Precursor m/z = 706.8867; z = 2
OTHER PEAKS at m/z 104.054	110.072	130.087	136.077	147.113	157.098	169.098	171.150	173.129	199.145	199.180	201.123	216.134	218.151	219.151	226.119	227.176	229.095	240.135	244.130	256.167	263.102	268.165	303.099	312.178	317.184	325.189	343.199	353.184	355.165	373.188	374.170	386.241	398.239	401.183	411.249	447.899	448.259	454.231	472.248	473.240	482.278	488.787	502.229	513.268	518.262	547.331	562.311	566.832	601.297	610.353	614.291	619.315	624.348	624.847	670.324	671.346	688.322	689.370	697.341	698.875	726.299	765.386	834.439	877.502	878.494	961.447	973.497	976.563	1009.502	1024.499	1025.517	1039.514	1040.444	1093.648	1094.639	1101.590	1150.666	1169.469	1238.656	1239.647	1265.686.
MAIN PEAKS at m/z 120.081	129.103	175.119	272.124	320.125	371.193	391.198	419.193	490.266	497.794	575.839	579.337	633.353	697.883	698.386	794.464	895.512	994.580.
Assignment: FN(+0.98)GVVTSKPAVHR
Assignment confidence: high, 99%
Other possibilities: none
Modified residues: deamidation on N2; Elemental formula: C63H101N19O18; Theoretical neutral mass: 1411.7572 Da; Intensity explained: 84%; Cleavages seen: 10 of 12; Source protein: PLL-like beta propeller domain-containing protein (GPY51_16555, A0A6L9JRT5); Order taken from the database: S7-K8, P9-A10
Peak assignments: 110.072 -> imm H; 120.081 -> imm F; 129.103 -> internal-GV-CO; 157.098 -> internal-GV; 169.098 -> internal-PA; 171.150 -> internal-VV-CO; 173.129 -> internal-VT-CO; 175.119 -> y1; 199.145 -> internal-VV; 201.123 -> internal-VT; 216.134 -> internal-SK; 256.167 -> internal-GVV; 263.102 -> b2; 268.165 -> internal-PAV; 272.124 -> internal-N(+0.98)GV; 303.099 -> b3-NH3; 312.178 -> y2; 317.184 -> internal-TSK; 320.125 -> b3; 371.193 -> internal-N(+0.98)GVV; 391.198 -> a4; 401.183 -> b4-H2O; 411.249 -> y3; 419.193 -> b4; 448.259 -> y8²⁺; 488.787 -> y9-H2O²⁺; 490.266 -> a5; 497.794 -> y9²⁺; 518.262 -> b5; 547.331 -> y10²⁺; 562.311 -> y5-NH3; 566.832 -> y11-H2O²⁺; 575.839 -> y11²⁺; 579.337 -> y5; 601.297 -> b6-H2O; 619.315 -> b6; 624.348 -> y12-H2O²⁺; 624.847 -> y12-H2O²⁺ 13C; 633.353 -> y12²⁺; 697.883 -> precursor-H2O²⁺; 698.386 -> precursor-H2O²⁺ 13C; 794.464 -> y7; 834.439 -> b8; 877.502 -> y8-H2O; 878.494 -> y8-NH3; 895.512 -> y8; 976.563 -> y9-H2O; 994.580 -> y9; 1093.648 -> y10; 1094.639 -> y10 13C; 1101.590 -> b11; 1150.666 -> y11; 1238.656 -> b12; 1239.647 -> b12 13C; 1265.686 -> y12

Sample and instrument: Origin (species): Photorhabdus laumondii. Proteins were proteolysed with trypsin. The measurements were made on Q Exactive.